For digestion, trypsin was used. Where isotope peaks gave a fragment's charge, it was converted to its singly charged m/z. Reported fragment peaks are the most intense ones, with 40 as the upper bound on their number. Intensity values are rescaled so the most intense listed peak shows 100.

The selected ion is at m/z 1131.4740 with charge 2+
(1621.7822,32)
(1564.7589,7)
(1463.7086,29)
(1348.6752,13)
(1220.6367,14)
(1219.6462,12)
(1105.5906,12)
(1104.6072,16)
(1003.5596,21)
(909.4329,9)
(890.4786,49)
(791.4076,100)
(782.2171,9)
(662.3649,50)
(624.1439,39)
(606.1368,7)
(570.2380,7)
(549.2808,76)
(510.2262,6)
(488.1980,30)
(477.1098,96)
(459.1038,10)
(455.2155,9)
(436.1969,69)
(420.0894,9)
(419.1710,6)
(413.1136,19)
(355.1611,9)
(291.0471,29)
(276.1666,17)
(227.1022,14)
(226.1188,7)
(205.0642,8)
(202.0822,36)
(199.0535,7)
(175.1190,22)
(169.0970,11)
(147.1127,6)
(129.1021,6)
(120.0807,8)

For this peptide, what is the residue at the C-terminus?
Arginine, symbol R.

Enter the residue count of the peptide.
19 residues in total.

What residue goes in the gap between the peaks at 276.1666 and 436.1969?
The step is 160.0303; cysteine (C) with carbamidomethylation has residue mass 160.0306 and matches it.

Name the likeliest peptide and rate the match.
{"C[Carbamidomethyl]M[Oxidation]EGM[Oxidation]GTDEDTLVEILC[Carbamidomethyl]TR": "99%"}

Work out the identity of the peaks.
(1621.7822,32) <y14>
(1564.7589,7) <y13>
(1463.7086,29) <y12>
(1348.6752,13) <y11>
(1220.6367,14) <?>
(1219.6462,12) <?>
(1105.5906,12) <?>
(1104.6072,16) <y9>
(1003.5596,21) <y8>
(909.4329,9) <?>
(890.4786,49) <y7>
(791.4076,100) <y6>
(782.2171,9) <?>
(662.3649,50) <y5>
(624.1439,39) <?>
(606.1368,7) <?>
(570.2380,7) <?>
(549.2808,76) <y4>
(510.2262,6) <?>
(488.1980,30) <?>
(477.1098,96) <?>
(459.1038,10) <?>
(455.2155,9) <?>
(436.1969,69) <y3>
(420.0894,9) <?>
(419.1710,6) <y3-17>
(413.1136,19) <?>
(355.1611,9) <?>
(291.0471,29) <?>
(276.1666,17) <y2>
(227.1022,14) <?>
(226.1188,7) <?>
(205.0642,8) <GM[Oxidation] internal>
(202.0822,36) <?>
(199.0535,7) <?>
(175.1190,22) <y1>
(169.0970,11) <?>
(147.1127,6) <?>
(129.1021,6) <?>
(120.0807,8) <?>